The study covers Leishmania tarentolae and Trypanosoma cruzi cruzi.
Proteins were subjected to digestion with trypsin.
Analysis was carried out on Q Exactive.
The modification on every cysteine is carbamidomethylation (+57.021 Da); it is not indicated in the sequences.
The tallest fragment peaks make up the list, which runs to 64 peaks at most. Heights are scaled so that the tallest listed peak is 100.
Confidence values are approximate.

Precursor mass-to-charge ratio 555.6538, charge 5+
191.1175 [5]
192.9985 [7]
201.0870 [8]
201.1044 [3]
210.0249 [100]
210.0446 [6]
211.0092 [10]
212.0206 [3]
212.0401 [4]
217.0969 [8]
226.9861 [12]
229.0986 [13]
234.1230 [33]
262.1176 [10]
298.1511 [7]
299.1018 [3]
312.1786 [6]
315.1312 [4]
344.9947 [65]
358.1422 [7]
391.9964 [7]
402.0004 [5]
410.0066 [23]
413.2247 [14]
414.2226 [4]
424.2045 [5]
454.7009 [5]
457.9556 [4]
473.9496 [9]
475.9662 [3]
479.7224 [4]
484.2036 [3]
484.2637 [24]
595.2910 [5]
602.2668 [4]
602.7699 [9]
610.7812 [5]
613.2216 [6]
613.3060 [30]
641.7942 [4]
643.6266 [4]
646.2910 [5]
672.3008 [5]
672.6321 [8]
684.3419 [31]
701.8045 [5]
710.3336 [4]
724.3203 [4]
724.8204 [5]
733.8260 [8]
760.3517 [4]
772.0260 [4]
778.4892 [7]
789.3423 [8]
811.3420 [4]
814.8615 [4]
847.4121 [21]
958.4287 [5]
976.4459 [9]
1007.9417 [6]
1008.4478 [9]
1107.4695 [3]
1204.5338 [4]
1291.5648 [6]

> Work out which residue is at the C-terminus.
R = arginine.

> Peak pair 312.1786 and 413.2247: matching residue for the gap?
With a residue mass of 101.0477, threonine (T) matches the gap of 101.0461.

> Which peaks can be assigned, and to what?
ion	m/z
y2	312.1786
y3	413.2247
y4	484.2637
y5	613.3060
y6	684.3419
y7	847.4121
y7^2	424.2045
y8	976.4459
y9	1107.4695
y10	1204.5338
y10^2	602.7699
y11	1291.5648
y11^2	646.2910
y12^2	710.3336
y17^2	1007.9417
y17^3	672.3008
b2	262.1176
b8	760.3517
y5-H2O	595.2910
y5-H2O^2	298.1511
y8-H2O	958.4287
y8-H2O^2	479.7224
y12-NH3^2	701.8045
b14-NH3^2	733.8260
a2	234.1230
int. AE	201.0870
int. PM-CO	201.1044
int. PM	229.0986
int. AEGG	315.1312
int. PME	358.1422
y17^3 iso1	672.6321
y17^2 iso1	1008.4478

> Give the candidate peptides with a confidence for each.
{"NFAEGGAISYHHAQSPMEYAEATHR": 0.99}